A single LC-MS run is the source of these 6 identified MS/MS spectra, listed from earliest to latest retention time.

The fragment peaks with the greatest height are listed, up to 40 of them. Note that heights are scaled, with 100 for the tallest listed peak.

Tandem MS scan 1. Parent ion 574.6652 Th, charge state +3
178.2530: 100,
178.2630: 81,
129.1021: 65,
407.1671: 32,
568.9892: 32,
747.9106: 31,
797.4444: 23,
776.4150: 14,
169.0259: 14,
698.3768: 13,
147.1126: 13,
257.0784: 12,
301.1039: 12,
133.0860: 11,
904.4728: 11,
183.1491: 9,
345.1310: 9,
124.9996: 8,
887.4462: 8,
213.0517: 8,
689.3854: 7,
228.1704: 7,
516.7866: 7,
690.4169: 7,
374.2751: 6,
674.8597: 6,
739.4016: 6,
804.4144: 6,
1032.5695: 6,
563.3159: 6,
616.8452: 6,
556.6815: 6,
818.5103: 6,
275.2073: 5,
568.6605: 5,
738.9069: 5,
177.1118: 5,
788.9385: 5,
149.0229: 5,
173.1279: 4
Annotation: 147.11 = y1 | 275.21 = y2 | 374.28 = y3 | 689.39 = y6 | 776.42 = y7 | 904.47 = y8 | 1032.57 = y9 | 516.79 = y9^2+ | 616.85 = y11^2+ | 698.38 = y12^2+ | 747.91 = y13^2+ | 797.44 = y14^2+ | 228.17 = b2 | 690.42 = b6 | 818.51 = b7 | 674.86 = b12^2+ | 129.10 = y1-H2O | 887.45 = y8-NH3 | 738.91 = y13-H2O^2+ | 739.40 = y13-NH3^2+ | 788.94 = y14-NH3^2+ | 568.66 = p-H2O^3+ | 568.99 = p-NH3^3+
Suggested sequence: KVVYTVKQSAEDVKK
Assignment confidence: 99%
Elemental formula: C77H132N20O24; Monoisotopic mass: 1720.9723 Da; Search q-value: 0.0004

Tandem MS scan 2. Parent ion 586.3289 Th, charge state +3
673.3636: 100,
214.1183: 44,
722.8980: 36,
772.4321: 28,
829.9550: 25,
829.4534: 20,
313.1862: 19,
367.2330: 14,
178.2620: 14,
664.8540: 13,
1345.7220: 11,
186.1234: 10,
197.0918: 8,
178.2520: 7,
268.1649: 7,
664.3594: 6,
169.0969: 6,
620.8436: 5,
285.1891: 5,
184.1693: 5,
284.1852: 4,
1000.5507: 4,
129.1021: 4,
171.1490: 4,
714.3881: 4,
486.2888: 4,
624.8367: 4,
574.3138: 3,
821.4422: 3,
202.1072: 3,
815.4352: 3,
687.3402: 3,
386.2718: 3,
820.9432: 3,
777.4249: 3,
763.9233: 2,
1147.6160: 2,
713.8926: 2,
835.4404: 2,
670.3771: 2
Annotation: 687.34 = y7 | 815.44 = y8 | 1000.55 = y10 | 1147.62 = y11 | 574.31 = y11^2+ | 624.84 = y12^2+ | 1345.72 = y13 | 673.36 = y13^2+ | 722.90 = y14^2+ | 772.43 = y15^2+ | 829.45 = y16^2+ | 214.12 = b2 | 313.19 = b3 | 664.36 = y13-H2O^2+ | 664.85 = y13-NH3^2+ | 713.89 = y14-H2O^2+ | 714.39 = y14-NH3^2+ | 763.92 = y15-NH3^2+ | 820.94 = y16-NH3^2+ | 197.09 = b2-NH3 | 186.12 = a2 | 285.19 = a3 | 821.44 = y16-NH3^2+ iso1 | 829.96 = y16^2+ iso1
Suggested sequence: VNVVPTFGKKKGPNANS
Assignment confidence: 99%
Elemental formula: C78H129N23O23; Monoisotopic mass: 1755.9632 Da; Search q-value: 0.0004

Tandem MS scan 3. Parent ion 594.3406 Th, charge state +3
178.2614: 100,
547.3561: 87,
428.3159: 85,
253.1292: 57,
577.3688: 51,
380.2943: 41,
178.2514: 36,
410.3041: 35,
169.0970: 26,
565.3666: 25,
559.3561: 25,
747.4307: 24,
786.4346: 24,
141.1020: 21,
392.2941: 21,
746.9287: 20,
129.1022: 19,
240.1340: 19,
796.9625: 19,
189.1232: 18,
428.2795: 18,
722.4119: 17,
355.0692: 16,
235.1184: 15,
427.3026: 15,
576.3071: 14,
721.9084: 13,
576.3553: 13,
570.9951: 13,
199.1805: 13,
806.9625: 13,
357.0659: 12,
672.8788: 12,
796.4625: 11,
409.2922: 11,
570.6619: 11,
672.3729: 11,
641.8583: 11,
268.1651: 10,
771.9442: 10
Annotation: 253.13 = y2 | 672.37 = y12^2+ | 721.91 = y13^2+ | 806.96 = y15^2+ | 570.66 = y16^3+ | 169.10 = b2 | 240.13 = b3 | 235.12 = y2-H2O | 141.10 = a2 | 571.00 = y16^3+ iso1 | 672.88 = y12^2+ iso1 | 722.41 = y13^2+ iso1
Suggested sequence: APAVVIAVHSQTIQIPH
Assignment confidence: 90%
Elemental formula: C81H133N23O22; Monoisotopic mass: 1779.9996 Da; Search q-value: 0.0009

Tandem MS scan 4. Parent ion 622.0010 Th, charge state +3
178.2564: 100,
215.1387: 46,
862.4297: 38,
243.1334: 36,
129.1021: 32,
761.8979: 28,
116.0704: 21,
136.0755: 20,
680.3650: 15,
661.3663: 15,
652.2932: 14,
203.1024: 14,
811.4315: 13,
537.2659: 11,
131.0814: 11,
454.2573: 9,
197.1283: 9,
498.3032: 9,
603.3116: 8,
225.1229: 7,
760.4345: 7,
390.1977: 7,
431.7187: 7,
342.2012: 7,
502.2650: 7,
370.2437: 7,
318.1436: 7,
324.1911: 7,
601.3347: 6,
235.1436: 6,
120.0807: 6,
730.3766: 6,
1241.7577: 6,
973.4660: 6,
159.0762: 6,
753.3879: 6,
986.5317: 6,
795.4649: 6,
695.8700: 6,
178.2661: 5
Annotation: 390.20 = y3 | 537.27 = y4 | 652.29 = y5 | 862.43 = y7 | 431.72 = y7^2+ | 680.37 = y12^2+ | 761.90 = y13^2+ | 811.43 = y14^2+ | 243.13 = b2 | 342.20 = b3 | 973.47 = y8-NH3 | 753.39 = y13-NH3^2+ | 225.12 = b2-H2O | 324.19 = b3-H2O | 215.14 = a2 | 370.24 = int(KLQ) | 601.33 = int(PLDFK) | 730.38 = int(PLDFKE) | 120.08 = F immonium | 136.08 = Y immonium
Suggested sequence: ELVYGAKLQPLDFKEN
Assignment confidence: 90%
Elemental formula: C86H134N20O26; Monoisotopic mass: 1862.9778 Da; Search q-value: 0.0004

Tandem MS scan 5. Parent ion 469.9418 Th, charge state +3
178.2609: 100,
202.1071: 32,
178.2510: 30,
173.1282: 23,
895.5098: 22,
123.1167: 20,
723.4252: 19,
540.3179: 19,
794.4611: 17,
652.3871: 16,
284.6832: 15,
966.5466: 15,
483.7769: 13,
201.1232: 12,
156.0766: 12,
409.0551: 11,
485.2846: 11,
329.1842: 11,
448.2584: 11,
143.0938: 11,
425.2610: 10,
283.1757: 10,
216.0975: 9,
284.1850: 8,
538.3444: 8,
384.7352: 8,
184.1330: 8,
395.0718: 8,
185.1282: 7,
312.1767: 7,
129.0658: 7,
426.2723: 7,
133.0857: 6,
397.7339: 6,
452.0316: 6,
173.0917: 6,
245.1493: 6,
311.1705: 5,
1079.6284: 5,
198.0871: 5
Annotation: 156.08 = y1 | 312.18 = y2 | 425.26 = y3 | 538.34 = y4 | 652.39 = y5 | 723.43 = y6 | 794.46 = y7 | 397.73 = y7^2+ | 895.51 = y8 | 448.26 = y8^2+ | 966.55 = y9 | 483.78 = y9^2+ | 1079.63 = y10 | 540.32 = y10^2+ | 129.07 = b2 | 216.10 = b3 | 329.18 = b4 | 198.09 = b3-H2O | 311.17 = b4-H2O
Suggested sequence: GASILATAANLLRH
Assignment confidence: 99%
Elemental formula: C61H106N20O18; Monoisotopic mass: 1406.7994 Da; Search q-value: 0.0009

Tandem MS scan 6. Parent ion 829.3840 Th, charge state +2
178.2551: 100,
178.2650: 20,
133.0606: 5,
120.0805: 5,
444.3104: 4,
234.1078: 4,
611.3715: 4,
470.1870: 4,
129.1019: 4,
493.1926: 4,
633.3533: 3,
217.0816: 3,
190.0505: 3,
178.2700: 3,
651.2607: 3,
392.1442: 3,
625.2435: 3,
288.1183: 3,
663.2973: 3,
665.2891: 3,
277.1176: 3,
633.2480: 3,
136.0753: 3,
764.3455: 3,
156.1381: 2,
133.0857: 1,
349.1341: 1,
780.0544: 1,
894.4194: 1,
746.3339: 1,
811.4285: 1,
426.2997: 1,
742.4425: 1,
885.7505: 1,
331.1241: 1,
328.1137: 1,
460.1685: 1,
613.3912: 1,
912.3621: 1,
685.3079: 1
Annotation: 133.06 = y1 | 234.11 = y2 | 349.13 = y3 | 625.24 = y5 | 894.42 = y8 | 288.12 = b3 | 651.26 = b6 | 764.35 = b7 | 217.08 = y2-NH3 | 331.12 = y3-H2O | 460.17 = y4-H2O | 470.19 = b5-H2O | 633.25 = b6-H2O | 746.33 = b7-H2O | 392.14 = int(FED) | 493.19 = int(FEDT) | 120.08 = F immonium | 136.08 = Y immonium
Suggested sequence: EASEAYLVGLFEDTN
Assignment confidence: 99%
Elemental formula: C73H108N16O28; Monoisotopic mass: 1656.7519 Da; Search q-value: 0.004

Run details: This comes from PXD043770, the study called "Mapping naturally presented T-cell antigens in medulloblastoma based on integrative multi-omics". The biological source of the sample is Homo sapiens. The peptides were measured without protease digestion. Acquired on Orbitrap Fusion Lumos with HCD.